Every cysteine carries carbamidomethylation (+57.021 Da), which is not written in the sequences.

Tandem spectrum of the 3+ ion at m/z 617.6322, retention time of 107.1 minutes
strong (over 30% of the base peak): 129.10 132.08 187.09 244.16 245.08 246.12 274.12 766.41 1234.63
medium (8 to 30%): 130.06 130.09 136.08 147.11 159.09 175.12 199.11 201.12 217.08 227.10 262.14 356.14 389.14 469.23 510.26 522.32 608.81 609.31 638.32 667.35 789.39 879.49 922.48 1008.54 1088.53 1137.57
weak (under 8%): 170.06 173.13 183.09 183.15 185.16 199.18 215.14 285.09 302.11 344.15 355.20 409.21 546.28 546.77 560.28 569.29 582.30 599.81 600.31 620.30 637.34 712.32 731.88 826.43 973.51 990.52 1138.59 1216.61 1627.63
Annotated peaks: 147.11 y1 | 262.14 y2 | 409.21 y3 | 510.26 y4 | 638.32 y5 | 766.41 y6 | 879.49 y7 | 1008.54 y8 | 1137.57 y9 | 569.29 y9²⁺ | 1234.63 y10 | 667.35 y11²⁺ | 731.88 y12²⁺ | 789.39 y13²⁺ | 274.12 b2 | 389.14 b3 | 129.10 y1-H2O | 130.09 y1-NH3 | 620.30 y5-H2O | 990.52 y8-H2O | 560.28 y9-H2O²⁺ | 1216.61 y10-H2O | 608.81 y10-H2O²⁺ | 609.31 y10-NH3²⁺ | 246.12 a2 | 199.11 int(PE-CO) | 217.08 int(DE-CO) | 227.10 int(PE) | 245.08 int(DE) | 302.11 int(WD) | 344.15 int(DEV) | 356.14 int(PEE) | 469.23 int(PEEI) | 159.09 imm W
Peptide matches: {"SWDEVPEEIKQTFDK": "confident, 99%"}
Explained intensity: 68% | Bond coverage: 13 of 14 | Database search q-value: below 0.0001 | Protein: FeS cluster formation protein (BATR1942_14250, A0ABM5M0W1) | Taxon: Bacillus atrophaeus

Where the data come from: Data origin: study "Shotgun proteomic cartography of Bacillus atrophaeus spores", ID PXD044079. Sample organism: Bacillus atrophaeus ATCC 9372. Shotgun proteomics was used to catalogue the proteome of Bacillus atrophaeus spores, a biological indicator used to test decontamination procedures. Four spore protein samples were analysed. The sample: strain: ATCC 9372; material: spores; extract: SDS-PAGE single band, trypsin digest. Enzymatic digestion was performed using trypsin. The peptides were measured on Q Exactive HF.